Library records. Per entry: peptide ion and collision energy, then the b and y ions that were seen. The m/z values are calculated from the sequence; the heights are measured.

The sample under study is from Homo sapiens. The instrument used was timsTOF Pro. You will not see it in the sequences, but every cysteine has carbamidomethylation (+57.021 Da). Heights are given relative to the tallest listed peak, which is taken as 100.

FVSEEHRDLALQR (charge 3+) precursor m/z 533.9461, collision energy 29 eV
[
  303.178[26%] y2
  416.262[15%] y3
  487.299[19%] y4
  504.789[61%] y8++
  557.270[5%] b9++
  569.310[27%] y9++
  600.383[21%] y5
  633.831[43%] y10++
  649.330[25%] b11++
  677.347[100%] y11++
  715.410[5%] y6
  726.881[66%] y12++
]

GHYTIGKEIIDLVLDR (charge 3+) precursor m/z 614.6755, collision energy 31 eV
[
  195.088[23%] b2
  308.195[32%] y5++
  358.151[42%] b3
  379.203[9%] b7++
  403.230[58%] y3
  443.725[42%] b8++
  459.199[10%] b4
  500.267[29%] b9++
  502.298[70%] y4
  543.314[17%] y9++
  556.809[41%] b10++
  572.283[13%] b5
  614.322[12%] b11++
  615.382[36%] y5
  629.304[20%] b6
  635.872[16%] y11++
  670.864[18%] b12++
  692.414[16%] y12++
  730.409[100%] y6
  742.938[23%] y13++
  757.399[23%] b7
  824.469[21%] y14++
  843.493[65%] y7
  886.442[25%] b8
  956.578[11%] y8
  999.526[16%] b9
  1085.620[17%] y9
  1227.637[19%] b11
]

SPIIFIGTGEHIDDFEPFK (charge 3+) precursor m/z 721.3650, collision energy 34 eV
[
  294.181[34%] y2
  298.176[24%] b3
  391.234[53%] y3
  411.260[36%] b4
  520.277[24%] y4
  558.329[39%] b5
  574.275[30%] y9++
  576.806[26%] b11++
  638.796[9%] y10++
  667.307[17%] y11++
  667.345[22%] y5
  671.413[16%] b6
  717.830[21%] y12++
  746.341[60%] y13++
  748.375[26%] b14++
  782.372[7%] y6
  802.883[38%] y14++
  876.417[47%] y15++
  897.399[47%] y7
  932.959[100%] y16++
  989.501[25%] y17++
  1010.483[19%] y8
  1015.546[26%] b10
  1147.542[15%] y9
  1434.654[6%] y12
  1491.675[14%] y13
]

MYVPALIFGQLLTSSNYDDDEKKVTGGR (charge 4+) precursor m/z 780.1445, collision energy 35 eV
[
  289.162[69%] y3
  295.111[90%] b2
  390.210[14%] y4
  394.180[100%] b3
  489.278[28%] y5
  491.232[28%] b4
  495.272[30%] y9++
  552.786[36%] y10++
  562.269[28%] b5
  610.299[52%] y11++
  617.373[91%] y6
  675.353[64%] b6
  691.831[43%] y12++
  745.468[12%] y7
  748.852[60%] y13++
  788.438[81%] b7
  792.368[62%] y14++
  835.884[57%] y15++
  886.408[78%] y16++
  942.950[49%] y17++
  989.537[14%] y9
  992.527[29%] b9
  999.492[38%] y18++
  1063.522[27%] y19++
  1092.032[60%] y20++
  1104.564[12%] y10
  1120.586[48%] b10
  1165.567[14%] y21++
  1222.109[27%] y22++
  1315.146[14%] b23++
]

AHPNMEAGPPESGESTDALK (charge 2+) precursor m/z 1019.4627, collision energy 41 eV
[
  306.156[83%] b3
  331.234[52%] y3
  420.199[15%] b4
  446.261[34%] y4
  551.240[49%] b5
  634.341[35%] y6
  680.282[52%] b6
  751.319[52%] b7
  808.341[100%] b8
  820.405[60%] y8
  1131.489[68%] b11
  1230.585[38%] y12
  1358.643[43%] y14
]

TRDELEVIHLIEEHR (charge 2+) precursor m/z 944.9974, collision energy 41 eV
[
  312.178[31%] y2
  441.220[100%] y3
  502.226[39%] b4
  683.347[55%] y5
  744.352[51%] b6
  796.431[27%] y6
  933.490[70%] y7
  956.505[65%] b8
  1046.574[89%] y8
  1387.769[16%] y11
  1448.774[34%] b12
  1516.812[27%] y12
  1577.817[62%] b13
]

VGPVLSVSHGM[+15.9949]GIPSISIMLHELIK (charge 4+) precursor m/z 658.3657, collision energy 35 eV
[
  260.197[92%] y2
  320.195[66%] y5++
  353.218[34%] b4
  373.281[36%] y3
  376.737[58%] y6++
  442.257[40%] y7++
  502.324[14%] y4
  553.334[58%] b6
  598.857[73%] y10++
  639.382[38%] y5
  652.403[66%] b7
  674.358[45%] b14++
  690.900[90%] y12++
  752.466[33%] y6
  849.470[86%] y15++
  883.507[14%] y7
  946.510[82%] y17++
  996.591[73%] y8
  1083.623[93%] y9
  1196.707[67%] y10
  1380.792[100%] y12
]

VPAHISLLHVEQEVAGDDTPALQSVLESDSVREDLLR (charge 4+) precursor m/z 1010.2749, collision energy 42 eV
[
  405.224[85%] b4
  484.787[60%] b9++
  518.309[100%] b5
  534.322[62%] b10++
  598.843[48%] b11++
  645.357[95%] y5
  662.872[15%] b12++
  727.394[70%] b13++
  776.928[41%] b14++
  812.446[77%] b15++
  831.509[62%] b8
  840.957[36%] b16++
  898.471[30%] b17++
  955.984[37%] b18++
  987.558[77%] y8
  1006.508[96%] b19++
  1014.042[56%] y18++
  1122.079[33%] y20++
  1179.593[21%] y21++
  1196.679[14%] b11
  1208.104[59%] y22++
  1243.622[69%] y23++
  1421.707[55%] y26++
  1486.228[30%] y27++
]

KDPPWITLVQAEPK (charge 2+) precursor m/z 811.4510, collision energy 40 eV
[
  244.166[100%] y2
  572.304[57%] y5
  784.456[37%] y7
  885.504[77%] y8
  998.588[66%] y9
  1378.737[12%] b12
]